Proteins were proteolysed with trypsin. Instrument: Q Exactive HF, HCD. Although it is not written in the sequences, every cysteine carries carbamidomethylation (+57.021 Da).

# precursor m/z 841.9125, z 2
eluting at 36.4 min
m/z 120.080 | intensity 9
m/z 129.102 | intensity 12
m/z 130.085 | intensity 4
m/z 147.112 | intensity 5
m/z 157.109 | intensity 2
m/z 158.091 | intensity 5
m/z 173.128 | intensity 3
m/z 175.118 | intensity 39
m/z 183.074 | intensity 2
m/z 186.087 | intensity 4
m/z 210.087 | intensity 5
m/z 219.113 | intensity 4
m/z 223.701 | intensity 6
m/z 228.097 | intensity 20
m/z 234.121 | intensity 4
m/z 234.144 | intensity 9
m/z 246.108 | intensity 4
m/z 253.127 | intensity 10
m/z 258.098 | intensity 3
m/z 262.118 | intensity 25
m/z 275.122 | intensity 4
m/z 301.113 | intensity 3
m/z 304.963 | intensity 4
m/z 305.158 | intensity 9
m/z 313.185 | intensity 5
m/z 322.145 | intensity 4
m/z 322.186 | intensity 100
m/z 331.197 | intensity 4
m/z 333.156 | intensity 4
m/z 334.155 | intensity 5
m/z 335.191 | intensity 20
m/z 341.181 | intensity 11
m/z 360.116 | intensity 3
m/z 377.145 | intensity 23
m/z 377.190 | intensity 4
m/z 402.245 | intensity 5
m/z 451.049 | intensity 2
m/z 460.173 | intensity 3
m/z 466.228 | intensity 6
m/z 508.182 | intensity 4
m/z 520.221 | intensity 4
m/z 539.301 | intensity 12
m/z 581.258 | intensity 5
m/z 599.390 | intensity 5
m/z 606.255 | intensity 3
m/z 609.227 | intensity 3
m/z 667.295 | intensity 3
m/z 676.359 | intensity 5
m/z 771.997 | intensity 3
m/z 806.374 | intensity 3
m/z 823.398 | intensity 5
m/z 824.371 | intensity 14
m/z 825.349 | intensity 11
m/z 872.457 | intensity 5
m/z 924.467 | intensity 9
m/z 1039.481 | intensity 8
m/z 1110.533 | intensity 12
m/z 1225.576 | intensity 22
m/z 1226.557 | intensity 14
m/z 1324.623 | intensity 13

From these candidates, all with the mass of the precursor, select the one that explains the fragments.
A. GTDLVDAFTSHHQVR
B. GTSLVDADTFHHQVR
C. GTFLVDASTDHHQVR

B, that is, GTSLVDADTFHHQVR. Matched fragment ions of the b and y series: 4 for A, 9 for B and 4 for C.

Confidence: 99%
Interpreted peaks: 175.118: y1+ | 402.245: y3+ | 539.301: y4+ | 676.359: y5+ | 924.467: y7+ | 1039.481: y8+ | 1110.533: y9+ | 1225.576: y10+ | 1324.623: y11+ | 246.108: b3+ | 157.109: y1-H2O+ | 158.091: y1-NH3+ | 228.097: b3-H2O+ | 341.181: b4-H2O+ | 120.080: imm. F